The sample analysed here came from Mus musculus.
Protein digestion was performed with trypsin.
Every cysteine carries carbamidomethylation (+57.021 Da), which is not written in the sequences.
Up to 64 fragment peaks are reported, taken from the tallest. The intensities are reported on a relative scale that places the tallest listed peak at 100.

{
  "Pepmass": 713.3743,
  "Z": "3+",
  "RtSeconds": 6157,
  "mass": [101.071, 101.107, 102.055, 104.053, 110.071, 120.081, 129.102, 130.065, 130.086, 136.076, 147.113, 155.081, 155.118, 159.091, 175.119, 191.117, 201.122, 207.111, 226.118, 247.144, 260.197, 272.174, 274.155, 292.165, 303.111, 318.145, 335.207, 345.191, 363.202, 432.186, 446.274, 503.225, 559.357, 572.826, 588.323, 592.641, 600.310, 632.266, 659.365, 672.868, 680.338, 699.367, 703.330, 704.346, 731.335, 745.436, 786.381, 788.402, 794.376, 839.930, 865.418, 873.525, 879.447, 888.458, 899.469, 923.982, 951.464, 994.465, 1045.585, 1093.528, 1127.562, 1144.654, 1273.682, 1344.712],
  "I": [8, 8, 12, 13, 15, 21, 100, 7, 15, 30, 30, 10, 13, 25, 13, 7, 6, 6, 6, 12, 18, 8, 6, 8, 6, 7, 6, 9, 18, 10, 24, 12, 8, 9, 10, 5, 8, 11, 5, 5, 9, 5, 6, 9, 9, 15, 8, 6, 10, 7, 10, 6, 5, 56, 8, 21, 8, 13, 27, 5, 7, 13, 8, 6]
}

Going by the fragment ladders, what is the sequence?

Precursor m/z = 713.3743, charge = 3+, neutral mass = 2137.101 Da.

y series, read from the C-terminus, beginning at water plus a proton (19.018):
y1 147.113: +128.095 = K
y2 260.197: +113.084 = L/I
y3 446.274: +186.077 = W
y4 559.357: +113.083 = L/I
y5 745.436: +186.079 = W
y6 873.525: +128.089 = K
y8 1045.585: +172.060 = a gap, perhaps D + G
y9 1144.654: +99.069 = V
y10 1273.682: +129.028 = E
y11 1344.712: +71.030 = A
Beyond the last y ion, up to the whole peptide (MH+): 793.40 = an unresolved gap

b-ion ladder, read starting at the N-terminus, from a single proton (1.007):
b2 292.165: +291.158 = a gap, perhaps K + Y
b3 363.202: +71.037 = A
b 680.338: +317.136 = a gap, perhaps M + W
b 794.376: +114.038 = N
b 865.418: +71.042 = A
b 994.465: +129.047 = E
b 1093.528: +99.063 = V

Putting the steps together: [291.158 Da]A[317.136 Da]NAEV[172.060 Da]KWLWLK. This is not a full sequence. Each L may be isoleucine.

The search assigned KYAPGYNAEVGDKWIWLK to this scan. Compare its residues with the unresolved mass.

KY accounts for the 291.158 gap (calc. 291.158).
PGY accounts for the 317.136 gap (calc. 317.138).
GD accounts for the 172.060 gap (calc. 172.048).
The whole peptide comes to 2137.100 Da, against 2137.101 measured.

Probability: 0.99
Annotation: 129.102 (y1-18), 888.458 (y15^2), 147.113 (y1), 136.076 (imm(Y)), 1045.585 (y8), 159.091 (imm(W)), 446.274 (y3), 923.982 (y16^2), 363.202 (b3), 260.197 (y2), 130.086 (y1-17), 745.436 (y5), 994.465 (b9), 1144.654 (y9), 102.055 (imm(E)), 503.225 (int(PGYNA)), 632.266 (int(PGYNAE)), 794.376 (b7), 865.418 (b8), 155.081 (int(PG)), 432.186 (int(PGYN)), 345.191 (b3-18), 680.338 (b6), 572.826 (y9^2), 1273.682 (y10), 292.165 (b2), 559.357 (y4), 101.107 (a1), 839.930 (y14^2), 318.145 (int(PGY)), 335.207 (a3), 873.525 (y6), 226.118 (int(APG)), 1344.712 (y11), 274.155 (b2-18), 1093.528 (b10), 879.447 (y15-18^2), 672.868 (y11^2), 592.641 (y15^3)